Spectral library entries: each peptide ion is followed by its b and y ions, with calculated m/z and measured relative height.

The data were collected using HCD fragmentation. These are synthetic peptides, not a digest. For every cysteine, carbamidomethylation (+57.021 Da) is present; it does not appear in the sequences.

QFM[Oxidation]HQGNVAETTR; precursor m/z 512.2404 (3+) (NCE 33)
175.119/9 y1
189.111/1 y3++
276.134/1 b2
276.167/6 y2
280.618/1 b4++
289.151/1 y5++
338.685/1 y6++
344.647/1 b5++
373.158/1 b6++
377.214/33 y3
423.170/1 b3
430.179/6 b7++
488.246/12 y9++
506.257/75 y4
556.776/5 y10++
560.229/3 b4
577.294/100 y5
630.294/2 y11++
676.362/16 y6
688.287/1 b5
703.828/2 y12++
745.309/1 b6
790.405/7 y7
847.427/12 y8
859.352/4 b7
975.485/4 y9
1112.544/1 y10

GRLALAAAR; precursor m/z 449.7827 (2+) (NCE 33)
175.119/100 y1
214.130/22 b2
246.156/4 y2
251.161/3 y5++
256.171/4 b5++
317.193/9 y3
327.208/9 b7++
388.230/32 y4
398.251/6 b4
421.272/6 y8++
501.314/42 y5
511.335/13 b5
572.352/69 y6
582.372/31 b6
653.409/51 b7
685.436/66 y7
724.446/32 b8

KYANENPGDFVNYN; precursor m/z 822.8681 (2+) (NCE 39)
133.061/82 y1
292.166/13 b2
296.124/86 y2
363.203/20 b3
410.167/5 y3
477.246/13 b4
495.220/12 b9++
606.288/45 b5
675.310/16 b12++
720.331/89 b6
817.384/6 b7
874.405/9 b8
925.405/5 y8
989.432/100 b9
1136.501/33 b10
1235.569/10 b11
1349.612/4 b12

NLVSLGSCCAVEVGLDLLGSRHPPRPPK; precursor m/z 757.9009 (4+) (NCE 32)
147.113/10 y1
171.113/8 y3++
228.134/99 b2
244.166/10 y2
327.203/60 b3
341.218/7 y3
346.216/3 y6++
414.235/10 b4
564.823/8 y10++
584.340/4 b6
621.365/7 y11++
671.372/5 b7
677.907/29 y12++
691.425/10 y6
733.400/4 y20+++
735.420/14 y13++
786.744/11 y21+++
791.962/12 y14++
820.473/98 y15++
834.762/15 y23+++
870.007/56 y16++
872.456/11 y24+++
901.467/24 y25+++
934.529/100 y17++
984.063/60 y18++
984.585/54 y8
1019.581/44 y19++
1099.597/34 y20++
1179.612/15 y21++
1223.128/9 y22++
1251.639/22 y23++

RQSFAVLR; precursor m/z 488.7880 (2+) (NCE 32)
175.119/100 y1
260.137/1 b4++
285.167/2 b2
288.203/6 y2
295.656/2 b5++
345.190/2 b6++
372.199/2 b3
387.271/4 y3
401.732/3 b7++
410.737/1 y7++
458.309/8 y4
519.267/5 b4
590.305/29 b5
605.377/6 y5
689.373/52 b6
692.409/20 y6
802.457/33 b7
820.468/31 y7

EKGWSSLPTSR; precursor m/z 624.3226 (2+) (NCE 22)
175.119/5 y1
258.145/18 b2
315.166/5 b3
460.251/45 y4
501.246/26 b4
559.801/29 y10++
573.336/21 y5
588.278/8 b5
660.367/28 y6
747.400/56 y7
788.394/23 b7
933.479/16 y8
990.500/100 y9

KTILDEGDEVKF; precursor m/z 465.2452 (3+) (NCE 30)
166.086/68 y1
197.128/2 y3++
228.663/1 b4++
230.150/13 b2
261.650/1 y4++
286.176/4 b5++
294.181/100 y2
319.163/12 y5++
343.234/62 b3
347.674/4 y6++
350.697/5 b6++
379.208/1 b7++
393.250/51 y3
412.195/1 y7++
436.722/1 b8++
456.318/49 b4
469.709/1 y8++
522.292/37 y4
526.251/1 y9++
571.345/88 b5
637.319/25 y5
694.341/46 y6
700.388/13 b6
757.409/7 b7
823.383/8 y7
872.436/9 b8
938.410/4 y8
1001.479/6 b9
1100.547/4 b10

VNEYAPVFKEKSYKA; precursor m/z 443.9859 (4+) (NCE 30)
214.119/57 b2
218.150/12 y2
343.161/18 b3
399.561/51 y10+++
423.240/9 y11+++
427.243/5 y7++
468.245/6 y4
500.777/28 y8++
506.225/6 b4
550.311/25 y9++
577.262/5 b5
596.340/7 y5
598.837/100 y10++
634.356/28 y11++
715.888/11 y12++
725.383/12 y6
780.409/7 y13++
853.478/8 y7
1000.546/15 y8

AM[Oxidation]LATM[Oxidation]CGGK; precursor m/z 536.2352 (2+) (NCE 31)
147.113/2 y1
204.134/4 y2
219.080/76 b2
261.156/7 y3
332.164/26 b3
403.201/4 b4
421.186/18 y4
427.199/4 y8++
500.717/6 y9++
568.222/10 y5
669.269/44 y6
740.307/69 y7
853.391/100 y8